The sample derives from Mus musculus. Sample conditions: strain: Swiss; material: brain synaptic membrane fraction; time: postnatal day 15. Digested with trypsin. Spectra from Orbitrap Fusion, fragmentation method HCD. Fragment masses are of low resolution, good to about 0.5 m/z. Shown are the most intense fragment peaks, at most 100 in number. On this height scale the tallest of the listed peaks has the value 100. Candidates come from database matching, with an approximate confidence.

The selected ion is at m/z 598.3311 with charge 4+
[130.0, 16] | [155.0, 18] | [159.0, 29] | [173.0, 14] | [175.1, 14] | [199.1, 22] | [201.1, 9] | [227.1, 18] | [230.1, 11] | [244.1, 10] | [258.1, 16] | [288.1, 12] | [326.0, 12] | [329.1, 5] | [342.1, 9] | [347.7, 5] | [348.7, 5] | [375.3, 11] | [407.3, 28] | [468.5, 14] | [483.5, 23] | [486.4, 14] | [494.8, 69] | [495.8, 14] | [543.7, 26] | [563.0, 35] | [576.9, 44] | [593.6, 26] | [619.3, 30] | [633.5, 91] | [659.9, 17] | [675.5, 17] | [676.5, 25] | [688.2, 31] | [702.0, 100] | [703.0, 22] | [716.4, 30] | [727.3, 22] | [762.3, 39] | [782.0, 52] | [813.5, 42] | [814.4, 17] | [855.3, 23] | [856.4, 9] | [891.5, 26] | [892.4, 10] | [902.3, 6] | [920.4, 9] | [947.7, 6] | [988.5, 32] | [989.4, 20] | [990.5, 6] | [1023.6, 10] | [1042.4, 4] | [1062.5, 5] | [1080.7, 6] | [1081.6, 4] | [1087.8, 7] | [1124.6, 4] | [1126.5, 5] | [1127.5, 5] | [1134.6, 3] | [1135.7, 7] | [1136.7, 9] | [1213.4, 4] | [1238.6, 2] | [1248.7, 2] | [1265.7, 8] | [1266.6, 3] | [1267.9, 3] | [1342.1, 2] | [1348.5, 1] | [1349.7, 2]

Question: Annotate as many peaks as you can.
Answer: y1+ +R = 175.1, y3+ +VT = 375.3, y6+ +QAT = 675.5, y7+ +S = 762.3, y8+ +E = 891.5, y9+ +P = 988.5, y10++ +H = 563.0, y11+ +I = 1238.6, y19+++ = 716.4, b2+ +SR = 244.1, b10++ = 576.9, b11+ +I = 1265.7, b11++ = 633.5, b12++ +H = 702.0, b12+++ = 468.5, b14+++ +PE = 543.7, y2-H2O+ = 258.1, b2-NH3+ = 227.1, b10-H2O+ = 1134.6, b10-NH3+ = 1135.7, b11-NH3+ = 1248.7, imm(W) = 159.0, y8+ 13C = 892.4, y9+ 13C = 989.4, b11+ 13C = 1266.6

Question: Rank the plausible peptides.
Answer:
1. SRGRIPVLSWIHPESQATVTR	secure, 99%

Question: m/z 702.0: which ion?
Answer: The ion b12++ accounts for m/z 702.0: the first 12 residues (SRGRIPVLSWIH), charge 2+.

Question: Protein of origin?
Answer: Phosphatidylinositol-3,5-bisphosphate 3-phosphatase MTMR2 (Mtmr2, Q9Z2D1), residues 263 to 283.

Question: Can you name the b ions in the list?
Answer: b2, b10, b11, b12 and b14.